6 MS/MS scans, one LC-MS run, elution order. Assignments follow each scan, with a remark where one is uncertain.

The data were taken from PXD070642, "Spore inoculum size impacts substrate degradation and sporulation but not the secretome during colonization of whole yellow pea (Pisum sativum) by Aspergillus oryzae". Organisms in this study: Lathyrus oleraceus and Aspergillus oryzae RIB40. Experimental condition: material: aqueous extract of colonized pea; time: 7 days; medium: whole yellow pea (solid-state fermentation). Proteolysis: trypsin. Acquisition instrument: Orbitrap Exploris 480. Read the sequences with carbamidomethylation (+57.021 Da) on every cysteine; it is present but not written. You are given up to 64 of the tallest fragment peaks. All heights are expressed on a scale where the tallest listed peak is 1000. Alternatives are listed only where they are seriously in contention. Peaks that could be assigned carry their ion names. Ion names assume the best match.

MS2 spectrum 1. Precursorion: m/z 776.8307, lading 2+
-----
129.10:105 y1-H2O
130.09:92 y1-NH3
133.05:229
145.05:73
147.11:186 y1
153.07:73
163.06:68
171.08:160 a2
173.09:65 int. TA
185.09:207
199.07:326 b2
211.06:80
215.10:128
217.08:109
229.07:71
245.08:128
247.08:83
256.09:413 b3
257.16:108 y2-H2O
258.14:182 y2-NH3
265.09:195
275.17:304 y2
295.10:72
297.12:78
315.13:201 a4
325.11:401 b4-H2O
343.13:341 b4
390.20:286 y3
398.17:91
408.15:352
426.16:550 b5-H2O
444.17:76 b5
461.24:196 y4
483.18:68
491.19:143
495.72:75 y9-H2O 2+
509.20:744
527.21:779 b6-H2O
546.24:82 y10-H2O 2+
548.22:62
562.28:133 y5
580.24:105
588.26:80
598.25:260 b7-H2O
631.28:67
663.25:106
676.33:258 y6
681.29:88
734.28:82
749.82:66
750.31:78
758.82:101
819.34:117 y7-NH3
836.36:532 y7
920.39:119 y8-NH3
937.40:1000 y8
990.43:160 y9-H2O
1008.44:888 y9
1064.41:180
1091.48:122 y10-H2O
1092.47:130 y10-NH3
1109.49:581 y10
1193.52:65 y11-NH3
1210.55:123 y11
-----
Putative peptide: TD[-18.0106]GSTTATCNTADQK, 35% / T[-18.0106]DGSTTATCNTADQK, 30% / TDGS[-18.0106]TTATCNTADQK, 20%
Protein: Alpha-amylase A type-1/2 (amy1, P0C1B3); Location: 43-57

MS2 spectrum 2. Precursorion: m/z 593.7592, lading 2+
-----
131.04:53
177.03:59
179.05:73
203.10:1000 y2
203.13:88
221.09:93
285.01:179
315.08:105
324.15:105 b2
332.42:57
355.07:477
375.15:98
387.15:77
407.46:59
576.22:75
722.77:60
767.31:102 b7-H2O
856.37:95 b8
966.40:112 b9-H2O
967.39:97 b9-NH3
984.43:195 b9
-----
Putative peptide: WHTDGTSAQPS, 80%

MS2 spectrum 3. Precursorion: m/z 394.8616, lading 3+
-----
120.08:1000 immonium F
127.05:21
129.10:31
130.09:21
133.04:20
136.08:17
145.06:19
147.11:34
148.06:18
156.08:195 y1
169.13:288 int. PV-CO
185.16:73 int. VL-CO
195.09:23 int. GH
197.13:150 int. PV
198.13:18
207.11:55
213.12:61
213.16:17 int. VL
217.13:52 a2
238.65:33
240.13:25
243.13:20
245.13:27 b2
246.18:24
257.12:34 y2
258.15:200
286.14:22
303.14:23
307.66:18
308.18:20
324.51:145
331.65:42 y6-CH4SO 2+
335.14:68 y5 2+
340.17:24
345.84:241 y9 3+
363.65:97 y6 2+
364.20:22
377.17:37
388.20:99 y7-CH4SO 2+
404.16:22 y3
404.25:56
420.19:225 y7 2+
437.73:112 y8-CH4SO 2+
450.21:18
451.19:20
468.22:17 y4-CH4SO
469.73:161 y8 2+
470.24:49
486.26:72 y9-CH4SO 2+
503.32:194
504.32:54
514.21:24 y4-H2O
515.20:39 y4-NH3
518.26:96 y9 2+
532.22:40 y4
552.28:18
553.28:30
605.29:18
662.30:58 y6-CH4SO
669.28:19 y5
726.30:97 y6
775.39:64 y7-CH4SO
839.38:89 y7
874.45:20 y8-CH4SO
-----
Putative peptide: FPVLGHQM[+15.9949]TH, 99%
Intensity explained: 72%; Protein: alkaline phosphatase (AO090012000725, Q2UC62); Location: 203-212

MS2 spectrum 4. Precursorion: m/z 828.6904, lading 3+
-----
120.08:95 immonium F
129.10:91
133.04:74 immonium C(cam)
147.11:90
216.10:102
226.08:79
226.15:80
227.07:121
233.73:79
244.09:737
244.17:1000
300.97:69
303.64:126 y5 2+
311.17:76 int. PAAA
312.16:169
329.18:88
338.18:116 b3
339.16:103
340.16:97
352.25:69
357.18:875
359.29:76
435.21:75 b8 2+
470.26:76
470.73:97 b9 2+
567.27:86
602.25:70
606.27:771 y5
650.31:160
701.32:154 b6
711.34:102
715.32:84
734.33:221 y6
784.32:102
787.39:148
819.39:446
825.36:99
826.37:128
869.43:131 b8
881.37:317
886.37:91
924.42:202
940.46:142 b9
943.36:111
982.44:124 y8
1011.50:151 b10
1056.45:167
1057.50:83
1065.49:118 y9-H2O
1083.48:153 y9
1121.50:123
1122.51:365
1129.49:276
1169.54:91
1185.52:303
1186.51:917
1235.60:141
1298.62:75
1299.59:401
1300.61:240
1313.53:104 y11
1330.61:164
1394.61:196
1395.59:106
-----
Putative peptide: SIHTFDPAAACDDTTFQPCSSR, 90%
Intensity explained: 22%; Protein: glucan 1,4-alpha-glucosidase (AO090003000321, Q2ULP9); Location: 279-300

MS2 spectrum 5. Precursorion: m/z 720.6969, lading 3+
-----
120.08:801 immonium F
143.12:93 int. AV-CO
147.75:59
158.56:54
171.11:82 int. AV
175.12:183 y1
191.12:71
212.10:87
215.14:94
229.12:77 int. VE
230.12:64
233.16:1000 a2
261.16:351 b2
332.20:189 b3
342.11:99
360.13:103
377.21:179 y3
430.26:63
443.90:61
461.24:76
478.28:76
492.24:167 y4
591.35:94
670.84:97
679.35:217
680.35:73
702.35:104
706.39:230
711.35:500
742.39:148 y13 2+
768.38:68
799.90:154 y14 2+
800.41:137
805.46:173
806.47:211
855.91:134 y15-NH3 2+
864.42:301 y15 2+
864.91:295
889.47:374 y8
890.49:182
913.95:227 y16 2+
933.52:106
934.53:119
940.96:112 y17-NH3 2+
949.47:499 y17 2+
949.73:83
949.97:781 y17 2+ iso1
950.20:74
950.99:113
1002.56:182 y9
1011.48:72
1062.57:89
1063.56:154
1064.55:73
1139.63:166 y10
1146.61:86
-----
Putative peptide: FIAVEDSQEHLGQLVDTTR via the M+2 peak, 99%
Intensity explained: 59%; Protein: DNA, SC010 (AO090010000659, Q2TW88); Location: 9-27

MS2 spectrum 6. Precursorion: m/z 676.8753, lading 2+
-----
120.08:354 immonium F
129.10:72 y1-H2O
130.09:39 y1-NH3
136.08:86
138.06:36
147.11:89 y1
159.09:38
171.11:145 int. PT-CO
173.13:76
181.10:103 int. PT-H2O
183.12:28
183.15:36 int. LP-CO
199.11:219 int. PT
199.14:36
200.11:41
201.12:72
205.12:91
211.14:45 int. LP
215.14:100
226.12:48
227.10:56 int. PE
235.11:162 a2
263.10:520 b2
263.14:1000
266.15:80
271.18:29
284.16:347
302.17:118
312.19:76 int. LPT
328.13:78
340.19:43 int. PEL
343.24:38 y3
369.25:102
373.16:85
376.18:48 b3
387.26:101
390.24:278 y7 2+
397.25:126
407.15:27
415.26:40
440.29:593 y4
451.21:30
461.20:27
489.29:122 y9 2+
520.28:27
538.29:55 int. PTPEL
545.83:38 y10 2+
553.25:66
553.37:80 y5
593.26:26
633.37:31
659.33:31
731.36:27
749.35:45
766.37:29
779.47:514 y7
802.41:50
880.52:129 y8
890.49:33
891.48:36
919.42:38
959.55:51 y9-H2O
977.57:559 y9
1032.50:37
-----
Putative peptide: FDLPTPELPPVK, 99%
Intensity explained: 57%; Protein: DNA, SC023 (AO090023000603, Q2UH34); Location: 102-113